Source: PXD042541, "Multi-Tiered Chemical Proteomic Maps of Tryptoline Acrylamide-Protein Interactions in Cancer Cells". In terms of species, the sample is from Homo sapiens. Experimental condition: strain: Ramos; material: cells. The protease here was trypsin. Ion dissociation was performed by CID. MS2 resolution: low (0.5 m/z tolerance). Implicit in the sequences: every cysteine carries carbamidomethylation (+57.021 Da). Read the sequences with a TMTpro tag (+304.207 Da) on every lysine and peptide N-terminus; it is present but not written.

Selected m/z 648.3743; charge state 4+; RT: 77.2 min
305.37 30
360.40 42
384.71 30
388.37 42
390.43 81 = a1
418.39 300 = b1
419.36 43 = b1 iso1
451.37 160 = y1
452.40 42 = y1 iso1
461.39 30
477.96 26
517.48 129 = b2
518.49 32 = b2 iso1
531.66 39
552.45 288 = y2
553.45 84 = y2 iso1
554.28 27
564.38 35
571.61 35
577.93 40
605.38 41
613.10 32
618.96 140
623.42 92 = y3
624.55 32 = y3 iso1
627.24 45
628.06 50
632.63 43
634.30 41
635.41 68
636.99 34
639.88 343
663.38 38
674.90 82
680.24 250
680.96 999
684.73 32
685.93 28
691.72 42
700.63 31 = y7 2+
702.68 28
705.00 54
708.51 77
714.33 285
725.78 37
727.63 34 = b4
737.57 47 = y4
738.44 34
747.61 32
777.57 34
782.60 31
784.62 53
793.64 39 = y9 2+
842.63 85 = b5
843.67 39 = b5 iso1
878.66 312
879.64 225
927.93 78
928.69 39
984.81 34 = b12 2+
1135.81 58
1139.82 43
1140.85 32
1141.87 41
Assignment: LVPLDYGEDDKNATK
Confidence: confident
Mods: only the fixed ones
Cleavages seen: 10 of 14
Protein match: RNA-binding protein 25 (RBM25, P49756)
Protein positions: 712-726
Neutral mass: 2589.468 Da